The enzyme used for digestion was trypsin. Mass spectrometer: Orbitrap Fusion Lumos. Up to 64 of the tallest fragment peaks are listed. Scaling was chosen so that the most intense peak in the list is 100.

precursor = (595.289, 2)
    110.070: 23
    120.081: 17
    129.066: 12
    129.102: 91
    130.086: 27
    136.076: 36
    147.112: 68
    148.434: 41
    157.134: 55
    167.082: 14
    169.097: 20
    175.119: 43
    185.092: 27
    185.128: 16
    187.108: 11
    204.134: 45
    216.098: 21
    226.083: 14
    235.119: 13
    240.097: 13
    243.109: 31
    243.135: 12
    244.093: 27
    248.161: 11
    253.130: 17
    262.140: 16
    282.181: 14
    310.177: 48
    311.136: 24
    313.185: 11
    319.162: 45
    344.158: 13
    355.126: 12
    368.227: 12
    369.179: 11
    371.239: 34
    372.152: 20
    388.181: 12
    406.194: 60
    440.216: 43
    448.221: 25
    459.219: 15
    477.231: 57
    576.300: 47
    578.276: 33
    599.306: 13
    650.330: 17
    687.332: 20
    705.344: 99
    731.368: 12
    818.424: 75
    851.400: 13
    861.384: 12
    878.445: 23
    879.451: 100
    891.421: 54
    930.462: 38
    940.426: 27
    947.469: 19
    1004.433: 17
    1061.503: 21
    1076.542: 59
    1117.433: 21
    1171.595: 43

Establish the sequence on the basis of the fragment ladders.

Precursor record: m/z 595.289 | charge 2+ | neutral mass 1188.563 Da.

Series: y; read from: C-terminus; start: water plus a proton (19.018):
y1 147.112: +128.094 = K
y2 204.134: +57.022 = G
y3 319.162: +115.028 = perhaps D
y4 406.194: +87.032 = S
y5 477.231: +71.037 = A
y6 576.300: +99.069 = V
y7 705.344: +129.044 = E
y8 818.424: +113.080 = L/I
y9 947.469: +129.045 = E
y10 1061.503: +114.034 = N
Difference between MH+ and the last y ion: 128.07 = a gap that fits Q, or A + G (order open)

Series: b; read from: N-terminus; start: a proton (1.007):
b ion 129.066: +128.059 = a gap that fits Q, or A + G (order open)
b ion 243.109: +114.043 = N
b ion 372.152: +129.043 = E

Putting the steps together: [128.059 Da]NELEVAS[115.028 Da]GK. This is not a full sequence. L = Leu or Ile.

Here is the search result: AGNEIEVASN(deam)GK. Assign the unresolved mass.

128.059 = AG (calculated 128.059)
115.028 = N(deam) (calculated 115.027)
Total: 1188.562 Da calculated, 1188.563 Da from the precursor.

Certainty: 0.99
Identified fragments:
705.344  y7
129.102  y1-H2O
818.424  y8
147.112  y1
406.194  y4
477.231  y5
576.300  y6
319.162  y3
204.134  y2
243.109  b3
130.086  y1-NH3
1061.503  y10
372.152  b4
687.332  y7-H2O
947.469  y9
459.219  y5-H2O
226.083  b3-NH3
344.158  a4
388.181  y4-H2O
355.126  b4-NH3
129.066  b2
187.108  y2-NH3